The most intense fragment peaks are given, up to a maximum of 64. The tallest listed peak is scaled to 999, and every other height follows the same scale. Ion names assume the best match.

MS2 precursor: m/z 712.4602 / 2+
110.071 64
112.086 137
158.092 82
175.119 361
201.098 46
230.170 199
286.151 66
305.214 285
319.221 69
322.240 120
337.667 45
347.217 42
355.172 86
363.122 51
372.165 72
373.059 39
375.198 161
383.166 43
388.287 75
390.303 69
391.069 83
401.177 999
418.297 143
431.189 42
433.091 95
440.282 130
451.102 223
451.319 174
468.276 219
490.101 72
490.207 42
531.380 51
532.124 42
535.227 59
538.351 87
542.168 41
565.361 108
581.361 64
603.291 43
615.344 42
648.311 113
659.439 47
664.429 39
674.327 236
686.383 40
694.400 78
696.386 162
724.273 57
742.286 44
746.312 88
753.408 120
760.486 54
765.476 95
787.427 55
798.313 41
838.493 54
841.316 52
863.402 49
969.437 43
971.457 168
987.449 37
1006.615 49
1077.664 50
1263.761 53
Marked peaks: 451.319 is y1 +K(tmtpro) | 565.361 is y2 +N | 664.429 is y3 +V | 765.476 is y4 +T | 1006.615 is y6 +LQ | 418.297 is b1 +(tmtpro)-I | 531.380 is b2 +L | 659.439 is b3 +Q | 760.486 is b4 +T | 390.303 is a1 | 305.214 is cleaved tag
Proposed sequence: (tmtpro)-ILQTVNK(tmtpro) (0.90)
Mods: a TMTpro tag on the N-terminus and a TMTpro tag on K7 | Calculated mass: 1422.9055 Da | Error: +0.2 ppm | Matched intensity: 17% | Backbone bonds with an ion: 6 of 6 | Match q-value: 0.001 | Protein match: Integrator complex subunit 2 (Ints2, Q80UK8) | Residues: 802-808 | Protein's organism: Mus musculus | Order not fixed by the main ion series: none

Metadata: The sample was prepared from Mus musculus. Sample conditions: strain: C57BL/6J; genotype: wild type; mixed in run: ages 6, 15, 24 and 30 months. The protein sample was treated with trypsin for digestion. Instrument used: Orbitrap Fusion Lumos.